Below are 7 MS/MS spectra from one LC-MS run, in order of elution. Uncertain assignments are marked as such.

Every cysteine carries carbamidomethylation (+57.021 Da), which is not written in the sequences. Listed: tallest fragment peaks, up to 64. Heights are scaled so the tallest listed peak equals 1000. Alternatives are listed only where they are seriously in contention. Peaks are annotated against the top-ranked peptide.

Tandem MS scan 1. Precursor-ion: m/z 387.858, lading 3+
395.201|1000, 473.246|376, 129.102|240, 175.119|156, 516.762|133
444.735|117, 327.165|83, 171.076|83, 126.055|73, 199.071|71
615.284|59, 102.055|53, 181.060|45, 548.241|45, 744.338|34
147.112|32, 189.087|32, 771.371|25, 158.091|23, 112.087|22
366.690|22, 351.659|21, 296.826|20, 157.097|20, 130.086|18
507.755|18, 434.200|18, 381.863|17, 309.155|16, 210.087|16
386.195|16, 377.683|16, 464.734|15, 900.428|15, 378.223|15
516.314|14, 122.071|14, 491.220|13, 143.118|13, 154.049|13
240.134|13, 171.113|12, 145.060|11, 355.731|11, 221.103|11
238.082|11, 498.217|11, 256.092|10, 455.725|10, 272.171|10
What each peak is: -
Sequences that fit: unassigned

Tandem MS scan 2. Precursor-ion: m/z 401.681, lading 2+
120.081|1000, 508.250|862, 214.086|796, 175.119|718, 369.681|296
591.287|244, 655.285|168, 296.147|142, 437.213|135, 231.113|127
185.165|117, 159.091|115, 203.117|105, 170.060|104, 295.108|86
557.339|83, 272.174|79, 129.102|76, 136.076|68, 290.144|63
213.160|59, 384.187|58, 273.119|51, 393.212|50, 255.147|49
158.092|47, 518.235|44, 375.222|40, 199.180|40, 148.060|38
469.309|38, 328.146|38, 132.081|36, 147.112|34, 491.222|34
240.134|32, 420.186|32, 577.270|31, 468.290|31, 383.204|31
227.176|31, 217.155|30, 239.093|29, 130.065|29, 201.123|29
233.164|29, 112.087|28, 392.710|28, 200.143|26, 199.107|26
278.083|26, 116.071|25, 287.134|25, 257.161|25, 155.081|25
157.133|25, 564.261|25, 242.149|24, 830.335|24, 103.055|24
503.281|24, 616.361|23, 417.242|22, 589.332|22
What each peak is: -
Sequences that fit: no peptide assigned

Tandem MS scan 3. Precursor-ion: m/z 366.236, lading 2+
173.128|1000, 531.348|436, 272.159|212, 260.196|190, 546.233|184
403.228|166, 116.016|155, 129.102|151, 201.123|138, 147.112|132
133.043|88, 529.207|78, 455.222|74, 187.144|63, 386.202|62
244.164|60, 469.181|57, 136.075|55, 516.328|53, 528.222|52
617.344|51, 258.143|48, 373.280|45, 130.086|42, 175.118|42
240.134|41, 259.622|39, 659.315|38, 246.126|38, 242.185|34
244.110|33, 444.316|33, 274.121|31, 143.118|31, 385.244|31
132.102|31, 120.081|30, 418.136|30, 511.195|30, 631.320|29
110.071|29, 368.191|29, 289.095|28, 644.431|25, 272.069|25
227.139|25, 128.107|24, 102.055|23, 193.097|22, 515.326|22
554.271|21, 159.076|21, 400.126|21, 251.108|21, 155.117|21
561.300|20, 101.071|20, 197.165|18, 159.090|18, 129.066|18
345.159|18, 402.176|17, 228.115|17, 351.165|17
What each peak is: y1 147.112 | y2 260.196 | y3 373.280 | y4 444.316 | y5 531.348 | y6 644.431 | b2 201.123 | y1-H2O 129.102 | y1-NH3 130.086 | y2-H2O 242.185 | a2 173.128 | internal-SA 159.076 | internal-LSA 272.159 | internal-LSAI 385.244
Sequences that fit:
1. SLSAILK (95%)
Share of listed intensity explained: 54%
Order taken from the database: none

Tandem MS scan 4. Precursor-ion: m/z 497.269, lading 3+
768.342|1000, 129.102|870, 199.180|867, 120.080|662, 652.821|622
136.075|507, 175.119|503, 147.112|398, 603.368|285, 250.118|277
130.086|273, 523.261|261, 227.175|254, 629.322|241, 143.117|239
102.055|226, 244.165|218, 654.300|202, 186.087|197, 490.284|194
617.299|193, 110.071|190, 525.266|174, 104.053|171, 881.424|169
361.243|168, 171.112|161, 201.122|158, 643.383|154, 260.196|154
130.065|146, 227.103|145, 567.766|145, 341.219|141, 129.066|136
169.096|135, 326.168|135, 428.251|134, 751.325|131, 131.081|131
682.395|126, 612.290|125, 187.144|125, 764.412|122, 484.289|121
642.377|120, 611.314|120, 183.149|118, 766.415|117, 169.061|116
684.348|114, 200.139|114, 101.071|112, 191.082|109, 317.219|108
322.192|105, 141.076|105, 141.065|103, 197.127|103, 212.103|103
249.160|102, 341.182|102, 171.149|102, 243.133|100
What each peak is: -
Sequences that fit: none found

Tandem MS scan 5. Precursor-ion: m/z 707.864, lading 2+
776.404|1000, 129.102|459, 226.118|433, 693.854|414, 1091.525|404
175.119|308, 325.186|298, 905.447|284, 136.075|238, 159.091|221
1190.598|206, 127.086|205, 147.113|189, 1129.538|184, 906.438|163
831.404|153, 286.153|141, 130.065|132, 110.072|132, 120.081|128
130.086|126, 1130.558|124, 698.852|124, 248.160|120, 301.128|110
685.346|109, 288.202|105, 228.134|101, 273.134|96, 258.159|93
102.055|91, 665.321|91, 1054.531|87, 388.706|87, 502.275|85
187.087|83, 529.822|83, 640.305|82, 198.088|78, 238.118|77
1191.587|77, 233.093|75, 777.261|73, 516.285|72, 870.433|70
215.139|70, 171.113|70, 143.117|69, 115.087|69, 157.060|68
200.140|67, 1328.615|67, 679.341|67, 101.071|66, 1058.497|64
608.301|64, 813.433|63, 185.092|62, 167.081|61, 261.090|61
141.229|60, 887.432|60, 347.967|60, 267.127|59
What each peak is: -
Sequences that fit: unassigned

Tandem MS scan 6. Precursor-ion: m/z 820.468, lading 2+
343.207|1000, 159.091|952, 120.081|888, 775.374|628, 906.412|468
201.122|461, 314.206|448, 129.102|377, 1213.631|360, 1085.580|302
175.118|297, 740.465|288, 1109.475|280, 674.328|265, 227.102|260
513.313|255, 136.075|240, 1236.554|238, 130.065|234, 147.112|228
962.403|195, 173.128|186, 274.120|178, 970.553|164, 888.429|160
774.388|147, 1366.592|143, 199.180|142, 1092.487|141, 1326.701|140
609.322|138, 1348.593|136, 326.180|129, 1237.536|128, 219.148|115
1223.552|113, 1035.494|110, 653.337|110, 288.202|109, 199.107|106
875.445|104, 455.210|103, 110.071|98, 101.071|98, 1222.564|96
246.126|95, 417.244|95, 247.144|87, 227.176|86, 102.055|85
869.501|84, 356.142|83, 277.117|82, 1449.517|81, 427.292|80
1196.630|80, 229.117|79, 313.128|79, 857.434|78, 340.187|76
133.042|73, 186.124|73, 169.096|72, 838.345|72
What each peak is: -
Sequences that fit: unassigned

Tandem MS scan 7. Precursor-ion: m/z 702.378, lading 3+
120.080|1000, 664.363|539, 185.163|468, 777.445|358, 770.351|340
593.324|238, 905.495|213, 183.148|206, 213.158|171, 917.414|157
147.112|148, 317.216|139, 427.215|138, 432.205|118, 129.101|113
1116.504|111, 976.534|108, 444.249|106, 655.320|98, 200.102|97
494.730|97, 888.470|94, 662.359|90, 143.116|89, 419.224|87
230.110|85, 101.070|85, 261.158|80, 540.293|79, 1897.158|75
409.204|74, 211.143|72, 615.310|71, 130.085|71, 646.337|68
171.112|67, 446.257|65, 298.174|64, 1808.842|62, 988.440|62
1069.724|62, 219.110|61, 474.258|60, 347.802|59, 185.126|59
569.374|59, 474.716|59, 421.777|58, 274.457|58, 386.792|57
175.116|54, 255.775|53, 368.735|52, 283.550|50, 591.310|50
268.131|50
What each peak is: y1 147.112 | y3 317.216 | y4 446.257 | y5 593.324 | y6 664.363 | y7 777.445 | y8 905.495 | y9 976.534 | b2 213.158 | y1-H2O 129.101 | y1-NH3 130.085 | y8-NH3 888.470 | y8-H2O++ 444.249 | a2 185.163 | internal-GI-CO 143.116 | internal-GI 171.112 | internal-PI-CO 183.148 | internal-LA 185.126 | internal-AQ 200.102 | internal-PI 211.143 | internal-FA 219.110 | internal-PIS 298.174 | internal-PISE 427.215 | internal-PISELD 655.320 | Q immonium 101.070 | F immonium 120.080
Sequences that fit:
1. LVPISELDDFAQLAFEGIK (99%)
Share of listed intensity explained: 67%
Order taken from the database: L1-V2, P3-F10, G17-I18

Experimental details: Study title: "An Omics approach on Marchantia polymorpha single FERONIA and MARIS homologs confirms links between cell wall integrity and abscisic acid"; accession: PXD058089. Sample source (organism): Marchantia polymorpha. Sample details: run type: fraction series; material: thallus with rhizoids; pooled conditions: Tak-1, Tak-2, Mpfer-1, Mpmri-1; extract: strong cation exchange fractionation; fraction: SCX fraction 8. Proteins were digested with trypsin. Run on Q Exactive Plus, fragmented with HCD.